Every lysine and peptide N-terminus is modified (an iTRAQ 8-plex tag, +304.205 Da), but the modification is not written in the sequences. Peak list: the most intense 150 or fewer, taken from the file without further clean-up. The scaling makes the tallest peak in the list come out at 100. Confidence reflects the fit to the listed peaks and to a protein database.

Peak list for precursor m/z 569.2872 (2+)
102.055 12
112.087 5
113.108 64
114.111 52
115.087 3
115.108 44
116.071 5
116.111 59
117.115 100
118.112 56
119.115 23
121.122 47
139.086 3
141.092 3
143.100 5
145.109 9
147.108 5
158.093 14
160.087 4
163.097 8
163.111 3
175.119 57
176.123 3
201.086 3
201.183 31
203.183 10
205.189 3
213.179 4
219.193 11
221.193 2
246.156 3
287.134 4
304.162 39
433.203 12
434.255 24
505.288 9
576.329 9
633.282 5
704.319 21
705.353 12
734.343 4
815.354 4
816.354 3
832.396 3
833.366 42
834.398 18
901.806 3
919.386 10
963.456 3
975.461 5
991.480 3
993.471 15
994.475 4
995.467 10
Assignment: EAAEEER 99%
Chemical formula: C39[13C]7H76N13[15N]O19 | Explained intensity: 73% | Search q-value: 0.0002 | Measured neutral mass: 1136.560 Da | Order not shown by the fragments: none
Assignments: 175.119: y1 | 304.162: y2 | 433.203: y3 | 633.282: y5 | 704.319: y6 | 434.255: b1 | 505.288: b2 | 576.329: b3 | 963.456: b6 | 158.093: y1-NH3 | 287.134: y2-NH3 | 201.086: internal-AE | 102.055: imm(E) | 112.087: imm(R-NH3) | 113.108: reporter | 114.111: reporter | 115.108: reporter | 116.111: reporter | 117.115: reporter | 118.112: reporter | 119.115: reporter | 121.122: reporter | 176.123: y1 isotope

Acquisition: This one is from Acanthochromis polyacanthus. The sample: material: whole brain; time: juvenile, 5 weeks old; extract: protein, tryptic peptides, SCX fractionated; mixed channels: control and elevated CO2 (short-term, long-term, inter-generational) for sensitive and tolerant parental phenotypes. Cleavage enzyme: trypsin. Measured on Q Exactive HF.